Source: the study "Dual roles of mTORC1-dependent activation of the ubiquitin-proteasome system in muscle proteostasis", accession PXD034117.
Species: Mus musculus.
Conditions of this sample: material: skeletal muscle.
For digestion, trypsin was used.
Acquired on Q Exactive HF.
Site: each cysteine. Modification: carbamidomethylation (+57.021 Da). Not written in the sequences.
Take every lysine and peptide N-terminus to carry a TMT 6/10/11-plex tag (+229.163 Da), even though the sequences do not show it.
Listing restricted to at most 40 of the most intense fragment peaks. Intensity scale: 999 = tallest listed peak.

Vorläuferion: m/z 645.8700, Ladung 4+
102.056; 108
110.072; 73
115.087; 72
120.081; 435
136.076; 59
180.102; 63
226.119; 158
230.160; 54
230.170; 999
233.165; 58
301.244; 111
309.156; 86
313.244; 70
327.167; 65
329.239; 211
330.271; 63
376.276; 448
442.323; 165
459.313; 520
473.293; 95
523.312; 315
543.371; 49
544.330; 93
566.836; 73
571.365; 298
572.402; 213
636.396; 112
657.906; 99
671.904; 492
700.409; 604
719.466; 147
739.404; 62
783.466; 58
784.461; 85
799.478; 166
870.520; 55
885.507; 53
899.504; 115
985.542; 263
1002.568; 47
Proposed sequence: VLEEVADKPQTEFLM(+15.99)K (confident)
Elemental formula: C108[13C]12H197N22[15N]3O34S | Calculated mass: 2579.4489 Da | Mass error: +0.8 ppm | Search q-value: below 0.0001 | Order not fixed by the main ion series: P9-Q10, T11-E12
Identified fragments: 102.056 immonium E, 120.081 immonium F, 226.119 int(PQ), 230.170 tag ion, 301.244 a_1, 309.156 int(PQT-H2O), 327.167 int(PQT), 329.239 b_1, 376.276 y_1, 442.323 b_2, 459.313 y_2-CH4SO, 473.293 int(DK), 523.312 y_2, 543.371 a_3, 544.330 int(ADK), 571.365 b_3, 636.396 y_3, 671.904 b_8++, 700.409 b_4, 719.466 y_4-CH4SO, 783.466 y_4, 784.461 b_10++, 799.478 b_5, 870.520 b_6, 899.504 b_12++, 985.542 b_7